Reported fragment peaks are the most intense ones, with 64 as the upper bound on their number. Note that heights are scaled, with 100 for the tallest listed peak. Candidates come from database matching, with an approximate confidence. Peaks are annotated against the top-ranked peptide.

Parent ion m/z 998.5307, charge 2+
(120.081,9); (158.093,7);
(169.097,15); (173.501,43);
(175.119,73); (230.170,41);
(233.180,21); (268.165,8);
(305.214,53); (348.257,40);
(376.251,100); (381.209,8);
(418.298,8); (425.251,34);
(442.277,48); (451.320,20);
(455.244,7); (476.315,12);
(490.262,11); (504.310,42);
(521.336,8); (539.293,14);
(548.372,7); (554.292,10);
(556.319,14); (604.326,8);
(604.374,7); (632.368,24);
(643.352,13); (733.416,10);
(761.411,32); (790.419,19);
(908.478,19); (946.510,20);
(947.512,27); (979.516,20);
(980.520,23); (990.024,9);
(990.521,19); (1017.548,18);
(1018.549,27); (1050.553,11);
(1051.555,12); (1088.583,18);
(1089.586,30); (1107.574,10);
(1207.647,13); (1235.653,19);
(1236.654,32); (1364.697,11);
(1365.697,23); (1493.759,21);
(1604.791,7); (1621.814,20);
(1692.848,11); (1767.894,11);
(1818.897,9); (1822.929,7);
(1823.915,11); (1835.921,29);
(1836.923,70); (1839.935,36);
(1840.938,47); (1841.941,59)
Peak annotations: 175.119 = y1 +R; 442.277 = y4 +PAV; 556.319 = y5 +N; 643.352 = y6 +S; 790.419 = y7 +F; 946.510 = y9 +GV; 1017.548 = y10 +A; 1088.583 = y11 +A; 1235.653 = y12 +F; 1364.697 = y13 +E; 376.251 = b1 +[TMTpro]-A; 504.310 = b2 +Q; 632.368 = b3 +Q; 761.411 = b4 +E; 908.478 = b5 +F; 979.516 = b6 +A; 1050.553 = b7 +A; 1107.574 = b8 +G; 158.093 = y1-NH3; 425.251 = y4-NH3; 539.293 = y5-NH3; 348.257 = a1; 476.315 = a2; 604.374 = a3; 733.416 = a4; 990.024 = prec-NH3++; 169.097 = internal PA; 268.165 = internal PAV; 120.081 = imm. F; 305.214 = intact tag; 980.520 = b6 13C; 990.521 = prec-NH3++ 13C; 1051.555 = b7 13C
Candidate: [TMTpro]-AQQEFAAGVFSNPAVR
Confidence: 0.99
Modifications: a TMTpro tag on the N-terminus
Elemental formula: C83[13C]7H139N23[15N]2O26
Calculated monoisotopic mass: 1995.0499 Da
Intensity explained: 53%
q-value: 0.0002
Order taken from the database: P13-V15

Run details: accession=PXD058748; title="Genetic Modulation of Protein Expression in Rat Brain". The sample under study is from Rattus norvegicus. Sample details: material: whole brain. The digest was prepared with trypsin. MS/MS on Orbitrap Fusion, fragmentation by HCD.